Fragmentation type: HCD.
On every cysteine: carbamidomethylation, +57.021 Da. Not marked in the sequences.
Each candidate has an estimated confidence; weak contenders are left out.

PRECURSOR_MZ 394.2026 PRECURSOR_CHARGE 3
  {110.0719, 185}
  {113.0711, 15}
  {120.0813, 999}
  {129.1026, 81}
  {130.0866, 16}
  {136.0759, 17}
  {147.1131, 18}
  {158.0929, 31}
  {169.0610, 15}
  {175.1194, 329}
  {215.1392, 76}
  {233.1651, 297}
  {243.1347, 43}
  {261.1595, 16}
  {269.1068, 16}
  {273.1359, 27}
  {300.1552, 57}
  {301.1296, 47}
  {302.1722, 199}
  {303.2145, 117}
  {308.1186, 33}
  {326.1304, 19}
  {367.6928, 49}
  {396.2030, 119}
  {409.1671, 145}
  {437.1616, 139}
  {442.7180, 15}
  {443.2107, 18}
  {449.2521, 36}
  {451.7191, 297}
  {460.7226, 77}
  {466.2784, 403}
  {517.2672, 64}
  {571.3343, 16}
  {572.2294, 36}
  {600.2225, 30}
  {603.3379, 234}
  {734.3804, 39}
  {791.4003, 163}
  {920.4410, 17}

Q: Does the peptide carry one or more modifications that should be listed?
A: None.

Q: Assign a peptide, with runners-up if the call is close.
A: FLEGMHYKR (prob. 99%)

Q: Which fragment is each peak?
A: {"110.0719": "imm. H", "120.0813": "imm. F", "136.0759": "imm. Y", "158.0929": "y(1)-NH3", "175.1194": "y(1)", "215.1392": "int(LE-CO)", "233.1651": "a(2)", "243.1347": "int(LE)", "261.1595": "b(2)", "269.1068": "int(MH)", "273.1359": "int(HY-CO)", "300.1552": "int(LEG)", "301.1296": "int(HY)", "302.1722": "y(4) 2+", "303.2145": "y(2)", "326.1304": "int(GMH)", "367.6928": "y(5) 2+", "396.2030": "y(6) 2+", "449.2521": "y(3)-NH3", "451.7191": "y(7)-H2O 2+", "460.7226": "y(7) 2+", "466.2784": "y(3)", "517.2672": "y(8) 2+", "603.3379": "y(4)", "734.3804": "y(5)", "791.4003": "y(6)", "920.4410": "y(7)"}

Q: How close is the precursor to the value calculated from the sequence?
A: Error +0.1 ppm vs. calculated m/z 394.2026.

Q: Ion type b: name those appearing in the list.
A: b2.